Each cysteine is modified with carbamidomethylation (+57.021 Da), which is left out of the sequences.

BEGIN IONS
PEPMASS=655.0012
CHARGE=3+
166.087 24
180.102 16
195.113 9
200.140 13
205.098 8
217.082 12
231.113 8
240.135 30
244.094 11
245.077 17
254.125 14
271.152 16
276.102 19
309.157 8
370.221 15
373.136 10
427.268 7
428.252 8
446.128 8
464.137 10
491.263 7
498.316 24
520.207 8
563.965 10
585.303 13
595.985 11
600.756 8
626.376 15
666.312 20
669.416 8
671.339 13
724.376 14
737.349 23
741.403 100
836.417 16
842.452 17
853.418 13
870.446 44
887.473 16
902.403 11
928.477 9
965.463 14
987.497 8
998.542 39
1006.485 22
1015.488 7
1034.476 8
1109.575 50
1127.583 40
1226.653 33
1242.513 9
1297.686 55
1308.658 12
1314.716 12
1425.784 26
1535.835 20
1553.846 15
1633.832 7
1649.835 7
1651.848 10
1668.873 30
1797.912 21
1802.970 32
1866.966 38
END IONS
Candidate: NRVKQDEKEVAKQDEF - confident
Mods: none | Calculated monoisotopic mass: 1961.9807 Da | Precursor mass error: +0.6 ppm | Intensity explained: 68% | Bonds covered: 14 of 15 | Source protein: Coiled-coil domain-containing protein 96 (CELE_Y57G7A.5, O76621) | Protein positions: 107-122 | Taxon: Caenorhabditis elegans | Observed mass: 1961.982 Da | Peptide ends: one end was not made by the enzyme | Residues whose order the peaks leave open: N1-R2
Assignments: 166.087 (y1), 200.140 (internal-AK), 217.082 (internal-DE-CO), 244.094 (internal-QD), 245.077 (internal-DE), 254.125 (b2-NH3), 271.152 (b2), 370.221 (b3), 373.136 (internal-QDE), 427.268 (internal-VAKQ), 428.252 (internal-KEVA), 491.263 (b8-NH3^2), 498.316 (b4), 520.207 (y4-H2O), 626.376 (b5), 666.312 (y5), 724.376 (b6-NH3), 737.349 (y6), 741.403 (b6), 836.417 (y7), 842.452 (a7), 853.418 (b7-NH3), 870.446 (b7), 965.463 (y8), 998.542 (b8), 1109.575 (b9-H2O), 1127.583 (b9), 1226.653 (b10), 1297.686 (b11), 1425.784 (b12), 1535.835 (b13-H2O), 1553.846 (b13), 1651.848 (b14-NH3), 1668.873 (b14), 1797.912 (b15)

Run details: The sample under study is from Caenorhabditis elegans. Sample details: strain: syp-4::ha(ie29); gfp::cosa-1(meIs8); genotype: HA-tagged SYP-4, GFP-tagged COSA-1; material: meiotic nuclei from germline; time: young adult (48 hours after L1); medium: peptone-enriched nematode growth medium with E. coli OP50; treatment: bait: anti-HA antibody (SYP-4::HA); extract: anti-HA immunoprecipitation, in-gel digestion. The proteins had been digested by chymotrypsin.